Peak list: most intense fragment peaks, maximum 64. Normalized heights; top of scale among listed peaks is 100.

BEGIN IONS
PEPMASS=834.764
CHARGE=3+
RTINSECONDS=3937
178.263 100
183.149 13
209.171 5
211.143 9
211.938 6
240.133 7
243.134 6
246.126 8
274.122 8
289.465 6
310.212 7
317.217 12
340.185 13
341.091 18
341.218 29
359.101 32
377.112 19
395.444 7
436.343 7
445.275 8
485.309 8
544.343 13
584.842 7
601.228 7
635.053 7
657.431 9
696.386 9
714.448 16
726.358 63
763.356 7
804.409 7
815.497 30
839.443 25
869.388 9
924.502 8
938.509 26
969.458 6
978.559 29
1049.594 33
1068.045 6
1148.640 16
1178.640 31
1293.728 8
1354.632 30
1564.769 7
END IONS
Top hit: EKIDPLEVEEGDPIVLPC(+71.04)NPPK
ID confidence: uncertain
Close rivals: -
Peak labels: b2-H2O (240.133); int. PIV (310.212); b6-NH3^2+ (340.185); y3 (341.218); b6 (696.386); y6 (726.358); y7 (839.443); b8 (924.502); y8 (938.509); y10 (1148.640); b12 (1354.632); b14 (1564.769)

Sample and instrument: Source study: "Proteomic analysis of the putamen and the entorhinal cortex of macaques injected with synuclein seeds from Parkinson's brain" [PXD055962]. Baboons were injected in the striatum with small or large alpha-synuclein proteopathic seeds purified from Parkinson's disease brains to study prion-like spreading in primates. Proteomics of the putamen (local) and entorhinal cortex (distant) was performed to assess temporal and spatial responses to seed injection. Enzyme: trypsin. For these measurements the instrument was Orbitrap Fusion Lumos and fragmentation was done by HCD.